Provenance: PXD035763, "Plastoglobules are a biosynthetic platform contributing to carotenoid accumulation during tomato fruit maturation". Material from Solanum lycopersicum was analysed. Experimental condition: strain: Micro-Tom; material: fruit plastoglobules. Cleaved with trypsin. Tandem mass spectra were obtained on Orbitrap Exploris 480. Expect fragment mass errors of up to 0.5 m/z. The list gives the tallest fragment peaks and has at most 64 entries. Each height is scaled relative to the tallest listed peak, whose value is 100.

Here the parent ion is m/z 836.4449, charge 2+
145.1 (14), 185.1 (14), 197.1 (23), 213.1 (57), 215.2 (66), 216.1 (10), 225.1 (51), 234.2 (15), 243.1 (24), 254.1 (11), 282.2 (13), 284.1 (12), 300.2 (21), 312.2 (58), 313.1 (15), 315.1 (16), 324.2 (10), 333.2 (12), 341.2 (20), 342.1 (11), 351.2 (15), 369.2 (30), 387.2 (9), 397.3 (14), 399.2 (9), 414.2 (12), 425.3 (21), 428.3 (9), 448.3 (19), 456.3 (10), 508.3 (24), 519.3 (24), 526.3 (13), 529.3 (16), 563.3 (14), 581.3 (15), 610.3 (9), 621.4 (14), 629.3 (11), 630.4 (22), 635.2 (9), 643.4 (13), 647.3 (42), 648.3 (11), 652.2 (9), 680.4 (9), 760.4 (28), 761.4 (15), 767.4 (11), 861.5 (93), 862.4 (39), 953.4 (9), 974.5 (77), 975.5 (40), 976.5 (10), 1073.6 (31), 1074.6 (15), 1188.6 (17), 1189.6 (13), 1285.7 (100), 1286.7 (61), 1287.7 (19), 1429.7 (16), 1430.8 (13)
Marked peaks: {"1285.7": "y12", "861.5": "y8", "974.5": "y9", "215.2": "a2", "1286.7": "y12 M+1", "225.1": "b2-H2O", "647.3": "y6", "975.5": "y9 M+1", "862.4": "y8 M+1", "1073.6": "y10", "369.2": "b4-H2O", "760.4": "y7", "519.3": "y5", "243.1": "b2", "630.4": "y6-NH3", "300.2": "b3", "448.3": "y4", "1188.6": "y11", "1429.7": "y14", "234.2": "y2", "581.3": "b6-H2O", "1074.6": "y10 M+1", "761.4": "y7 M+1", "1430.8": "y14 M+1", "1189.6": "y11 M+1", "643.4": "y12 2+", "282.2": "b3-H2O", "333.2": "y3", "629.3": "y6-H2O", "648.3": "y6 M+1", "456.3": "a5", "387.2": "b4", "680.4": "b7-H2O"}
Candidate peptides:
1. ELGSPDVITIQADVSK (99%)
Elemental formula: C72H122N18O27
Precursor error: +1.5 ppm
Share of listed intensity explained: 66%
Cleavages seen: 13 of 15
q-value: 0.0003
Protein's organism: Solanum lycopersicum
Residues the ladder does not order: E1-L2, S15-K16